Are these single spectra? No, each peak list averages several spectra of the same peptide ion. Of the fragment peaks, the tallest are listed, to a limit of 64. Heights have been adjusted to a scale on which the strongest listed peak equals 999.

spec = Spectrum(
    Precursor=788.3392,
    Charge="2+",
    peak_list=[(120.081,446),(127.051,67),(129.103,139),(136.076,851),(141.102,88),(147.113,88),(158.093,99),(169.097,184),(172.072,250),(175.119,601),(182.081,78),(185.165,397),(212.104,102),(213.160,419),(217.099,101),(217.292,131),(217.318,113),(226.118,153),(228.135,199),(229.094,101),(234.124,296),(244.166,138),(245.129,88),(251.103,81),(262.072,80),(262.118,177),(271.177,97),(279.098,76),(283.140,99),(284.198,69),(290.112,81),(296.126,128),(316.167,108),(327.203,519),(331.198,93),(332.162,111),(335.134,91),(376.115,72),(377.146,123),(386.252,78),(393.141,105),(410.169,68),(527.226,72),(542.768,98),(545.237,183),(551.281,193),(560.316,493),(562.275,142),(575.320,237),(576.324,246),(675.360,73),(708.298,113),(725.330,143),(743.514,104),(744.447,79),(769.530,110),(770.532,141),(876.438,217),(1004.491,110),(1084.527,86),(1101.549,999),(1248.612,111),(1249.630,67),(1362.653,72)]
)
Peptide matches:
  GNYSSDLNPAFNNY, 0.90
Molecular formula: C69H94N18O25; Matched intensity: 22%; Cleavages seen: 6 of 13; Order not shown by the fragments: G1-N2, S4-N8, P9-F11
Fragment annotation: 182.08 is y1+ +Y; 296.13 is y2+ +N; 410.17 is y3+ +N; 725.33 is y6+ +PAF; 172.07 is b2+ +GN; 335.13 is b3+ +Y; 279.10 is y2-NH3+; 393.14 is y3-NH3+; 708.30 is y6-NH3+; 283.14 is int. NPA; 316.17 is int. PAF; 120.08 is immonium F; 136.08 is immonium Y

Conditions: Sampled organism(s): Escherichia coli. Precursors were fragmented using HCD.